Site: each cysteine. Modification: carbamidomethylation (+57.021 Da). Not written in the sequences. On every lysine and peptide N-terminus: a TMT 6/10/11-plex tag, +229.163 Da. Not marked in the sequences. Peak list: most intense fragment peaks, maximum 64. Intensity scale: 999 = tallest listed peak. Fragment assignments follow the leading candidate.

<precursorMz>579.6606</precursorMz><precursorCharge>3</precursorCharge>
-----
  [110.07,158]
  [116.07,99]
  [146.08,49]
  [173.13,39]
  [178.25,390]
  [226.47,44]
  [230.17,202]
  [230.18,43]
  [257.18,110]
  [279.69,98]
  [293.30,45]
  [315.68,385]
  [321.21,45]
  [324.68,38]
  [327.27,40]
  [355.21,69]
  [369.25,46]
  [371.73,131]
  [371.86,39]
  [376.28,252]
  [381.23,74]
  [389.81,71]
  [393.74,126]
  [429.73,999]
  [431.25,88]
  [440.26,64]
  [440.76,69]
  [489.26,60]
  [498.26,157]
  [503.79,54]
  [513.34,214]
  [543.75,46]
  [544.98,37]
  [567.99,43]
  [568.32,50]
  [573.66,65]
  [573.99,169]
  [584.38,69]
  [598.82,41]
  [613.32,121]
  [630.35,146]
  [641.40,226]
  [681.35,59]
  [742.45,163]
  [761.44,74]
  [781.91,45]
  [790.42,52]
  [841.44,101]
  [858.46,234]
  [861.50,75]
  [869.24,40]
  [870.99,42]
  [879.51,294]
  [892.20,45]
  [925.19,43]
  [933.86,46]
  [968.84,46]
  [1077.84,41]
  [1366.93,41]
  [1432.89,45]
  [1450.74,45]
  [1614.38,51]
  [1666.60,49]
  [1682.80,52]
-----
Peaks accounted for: 110.07 [Imm-H]; 230.17 [whole tag]; 257.18 [y2++]; 315.68 [b3++]; 321.21 [y4++]; 371.73 [y5++]; 376.28 [y1+]; 429.73 [b5++]; 431.25 [y6-H2O++]; 440.26 [y6++]; 440.76 [y6++ iso1]; 489.26 [b6-H2O++]; 498.26 [b6++]; 513.34 [y2+]; 573.66 [precursor-H2O+++]; 573.99 [precursor-NH3+++]; 584.38 [y3+]; 613.32 [b3-NH3+]; 630.35 [b3+]; 641.40 [y4+]; 681.35 [b10++]; 742.45 [y5+]; 841.44 [b5-NH3+]; 858.46 [b5+]; 861.50 [y6-H2O+]; 879.51 [y6+]
Suggested sequence: REDLN(deam)HTGAHK, 98%
Mods: deamidation on N5
Formula: C68[13C]8H123N21[15N]2O23
Calculated monoisotopic mass: 1735.9371 Da
Bonds covered: 7 of 10
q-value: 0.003
Observed mass: 1735.960 Da

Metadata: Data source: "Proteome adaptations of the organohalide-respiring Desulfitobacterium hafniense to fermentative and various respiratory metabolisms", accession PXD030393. The specimen is from Desulfitobacterium hafniense DCB-2. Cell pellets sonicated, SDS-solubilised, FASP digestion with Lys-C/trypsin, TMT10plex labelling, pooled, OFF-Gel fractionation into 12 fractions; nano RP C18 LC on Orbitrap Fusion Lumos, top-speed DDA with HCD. Proteins were proteolysed with trypsin. The instrument was Orbitrap Fusion Lumos, and the fragmentation method was HCD.